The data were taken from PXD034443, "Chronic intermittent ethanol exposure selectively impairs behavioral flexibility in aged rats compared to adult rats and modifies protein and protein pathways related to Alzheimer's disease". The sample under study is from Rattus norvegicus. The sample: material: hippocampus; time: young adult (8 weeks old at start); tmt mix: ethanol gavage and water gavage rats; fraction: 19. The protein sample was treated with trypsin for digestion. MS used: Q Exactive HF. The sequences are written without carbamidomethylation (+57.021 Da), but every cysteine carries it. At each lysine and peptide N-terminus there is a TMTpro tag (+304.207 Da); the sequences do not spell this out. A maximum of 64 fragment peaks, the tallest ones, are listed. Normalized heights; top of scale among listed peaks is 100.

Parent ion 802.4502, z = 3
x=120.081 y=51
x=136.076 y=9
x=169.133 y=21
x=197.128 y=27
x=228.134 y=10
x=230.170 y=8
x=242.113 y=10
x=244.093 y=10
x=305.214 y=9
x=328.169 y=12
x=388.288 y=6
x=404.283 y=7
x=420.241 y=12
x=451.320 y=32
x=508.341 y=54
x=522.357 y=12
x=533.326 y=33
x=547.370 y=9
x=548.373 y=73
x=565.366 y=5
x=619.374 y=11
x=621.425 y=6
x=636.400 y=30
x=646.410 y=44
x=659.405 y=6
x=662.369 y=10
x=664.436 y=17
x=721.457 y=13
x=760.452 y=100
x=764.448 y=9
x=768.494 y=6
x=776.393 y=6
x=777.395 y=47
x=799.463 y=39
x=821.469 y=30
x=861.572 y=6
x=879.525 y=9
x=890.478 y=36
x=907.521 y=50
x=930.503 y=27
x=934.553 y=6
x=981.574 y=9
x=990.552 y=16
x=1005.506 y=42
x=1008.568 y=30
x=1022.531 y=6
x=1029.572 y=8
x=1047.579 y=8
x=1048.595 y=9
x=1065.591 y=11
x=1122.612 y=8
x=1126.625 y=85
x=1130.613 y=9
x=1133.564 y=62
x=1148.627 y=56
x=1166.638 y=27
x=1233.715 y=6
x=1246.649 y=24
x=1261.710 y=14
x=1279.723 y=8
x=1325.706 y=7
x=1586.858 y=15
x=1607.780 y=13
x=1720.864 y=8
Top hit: DLLNFTGTIPVMYQGK [0.99]
Fragment annotation:
b4: 760.452
y7: 1126.625
b8-H2O: 1148.627
y2: 508.341
imm(F): 120.081
b5: 907.521
b3: 646.410
y4: 799.463
b2: 533.326
y1: 451.320
b6: 1008.568
y3: 636.400
y5: 930.503
b8: 1166.638
internal PV: 197.128
internal PV-CO: 169.133
b6-H2O: 990.552
b9-H2O: 1261.710
internal PVM: 328.169
b1: 420.241
y3-NH3: 619.374
b7: 1065.591
y9-NH3²⁺: 662.369
internal LN: 228.134
cleaved tag: 305.214
imm(Y): 136.076
a5: 879.525
y6: 1029.572
b7-H2O: 1047.579
b9: 1279.723